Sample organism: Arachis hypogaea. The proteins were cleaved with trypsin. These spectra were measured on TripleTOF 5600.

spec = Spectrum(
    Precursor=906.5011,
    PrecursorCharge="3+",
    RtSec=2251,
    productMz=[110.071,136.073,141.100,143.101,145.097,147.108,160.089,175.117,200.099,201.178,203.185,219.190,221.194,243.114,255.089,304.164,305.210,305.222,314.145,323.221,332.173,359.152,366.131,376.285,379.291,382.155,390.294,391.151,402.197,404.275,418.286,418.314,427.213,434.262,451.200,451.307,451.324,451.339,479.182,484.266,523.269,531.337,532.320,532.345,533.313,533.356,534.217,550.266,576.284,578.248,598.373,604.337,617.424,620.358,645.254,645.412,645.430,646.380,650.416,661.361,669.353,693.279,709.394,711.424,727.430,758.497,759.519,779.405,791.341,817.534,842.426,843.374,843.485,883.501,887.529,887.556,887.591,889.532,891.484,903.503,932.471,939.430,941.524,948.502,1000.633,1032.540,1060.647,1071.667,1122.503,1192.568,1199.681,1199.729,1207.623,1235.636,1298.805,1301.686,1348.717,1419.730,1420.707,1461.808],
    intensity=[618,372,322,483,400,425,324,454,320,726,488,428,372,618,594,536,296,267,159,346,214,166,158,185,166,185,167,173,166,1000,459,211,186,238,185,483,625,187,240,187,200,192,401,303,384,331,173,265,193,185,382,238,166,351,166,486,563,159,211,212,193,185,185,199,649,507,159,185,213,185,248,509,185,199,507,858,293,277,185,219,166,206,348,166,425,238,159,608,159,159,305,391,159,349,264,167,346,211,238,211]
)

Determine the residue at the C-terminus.
Lysine (K)

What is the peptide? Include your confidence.
[iTRAQ8plex]-VQLLEIAQVPDEHVN[Deamidated]EFK[iTRAQ8plex]
Est. probability: 0.98
Alternatives: none in contention

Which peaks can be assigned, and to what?
b1 at 404.28 | b5 at 887.56 | y3 at 727.43 | y1 at 451.32 | imm. H at 110.07 | b7 at 1071.67 | b3 at 645.43 | b4 at 758.50 | b6 at 1000.63 | b8 at 1199.73 | y5 at 941.52 | b2 at 532.35 | b9 at 1298.81 | y9 at 1419.73 | a1 at 376.29 | a3 at 617.42 | y7 at 1207.62

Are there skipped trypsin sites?
None.

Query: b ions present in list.
b1, b2, b3, b4, b5, b6, b7, b8 and b9.